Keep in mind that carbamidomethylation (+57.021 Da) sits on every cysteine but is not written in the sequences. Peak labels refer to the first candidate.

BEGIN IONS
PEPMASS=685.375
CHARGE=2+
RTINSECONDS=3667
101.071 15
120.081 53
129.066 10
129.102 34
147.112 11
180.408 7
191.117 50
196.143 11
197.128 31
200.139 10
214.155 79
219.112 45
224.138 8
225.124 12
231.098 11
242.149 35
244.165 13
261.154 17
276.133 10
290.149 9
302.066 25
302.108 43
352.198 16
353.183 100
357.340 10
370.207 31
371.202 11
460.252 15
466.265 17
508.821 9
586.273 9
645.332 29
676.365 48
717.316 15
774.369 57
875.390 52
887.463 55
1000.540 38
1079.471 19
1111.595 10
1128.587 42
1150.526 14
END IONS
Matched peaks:
y1: 147.112
y2: 261.154
y4: 460.252
y6: 645.332
y7: 774.369
y8: 887.463
y9: 1000.540
y10: 1128.587
b2: 242.149
b3: 370.207
y1-H2O: 129.102
y3-H2O: 371.202
y10-NH3: 1111.595
b2-H2O: 224.138
b2-NH3: 225.124
b3-H2O: 352.198
b3-NH3: 353.183
b4-NH3: 466.265
a1: 101.071
a2: 214.155
precursor-H2O^2: 676.365
Peptide: QIQILENAAQNK
How sure: 0.99
Modifications: none
Elemental formula: C58H100N18O20
Theoretical neutral mass: 1368.7361 Da
Bond coverage: 8 of 11
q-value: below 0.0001
Protein: 3-hydroxy-3-methylglutaryl coenzyme A reductase (BSQ49_02330, A0A3Q8CY33)
Location: 29-40
Precursor neutral mass: 1368.735 Da

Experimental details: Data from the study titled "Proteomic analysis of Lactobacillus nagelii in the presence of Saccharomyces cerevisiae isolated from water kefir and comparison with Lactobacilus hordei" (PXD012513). Sample details: organism: Liquorilactobacillus hordei; strain: TMW 1.1822; material: whole culture cells; treatment: none (single culture); time: 10 hour; medium: water kefir medium. Protease used: trypsin. Mass spectrometer: Q Exactive HF. Fragmentation method: HCD.